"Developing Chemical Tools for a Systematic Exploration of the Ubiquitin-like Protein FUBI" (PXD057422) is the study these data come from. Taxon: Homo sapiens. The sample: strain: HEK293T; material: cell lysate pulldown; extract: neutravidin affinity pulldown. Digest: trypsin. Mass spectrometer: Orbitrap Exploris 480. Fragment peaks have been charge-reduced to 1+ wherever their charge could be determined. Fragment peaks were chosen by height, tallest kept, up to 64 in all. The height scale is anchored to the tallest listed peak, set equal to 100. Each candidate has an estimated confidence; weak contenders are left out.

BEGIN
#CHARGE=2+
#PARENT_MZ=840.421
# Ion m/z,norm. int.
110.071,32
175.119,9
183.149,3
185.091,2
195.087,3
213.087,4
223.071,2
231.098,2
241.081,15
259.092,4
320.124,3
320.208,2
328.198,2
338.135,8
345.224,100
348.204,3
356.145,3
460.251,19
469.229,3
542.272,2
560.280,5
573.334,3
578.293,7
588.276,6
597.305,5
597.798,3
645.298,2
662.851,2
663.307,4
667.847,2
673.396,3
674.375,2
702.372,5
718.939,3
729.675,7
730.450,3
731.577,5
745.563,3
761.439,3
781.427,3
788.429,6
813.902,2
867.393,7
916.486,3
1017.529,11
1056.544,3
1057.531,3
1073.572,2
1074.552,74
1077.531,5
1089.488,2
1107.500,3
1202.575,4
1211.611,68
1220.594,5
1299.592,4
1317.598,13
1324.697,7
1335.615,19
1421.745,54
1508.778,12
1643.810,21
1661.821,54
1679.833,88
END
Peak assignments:
y1 +R	175.119
y3 +GL	345.224
y5 +LD	573.334
y10^2	542.272
b3 +RRM(ox)	460.251
b4 +H	597.305
b9	1107.500
b10 +L	1220.594
b11 +D	1335.615
y3-17	328.198
b9-18	1089.488
b10-18	1202.575
b11-18	1317.598
precursor	1679.833
imm(H)	110.071
Best hit: RRM(ox)HDLND(-h2o)ALDGLR
Assignment confidence: very low
Alternatives: RRM(ox)HD(-h2o)LNDALDGLR [very low]
The peaks do not settle the modification site.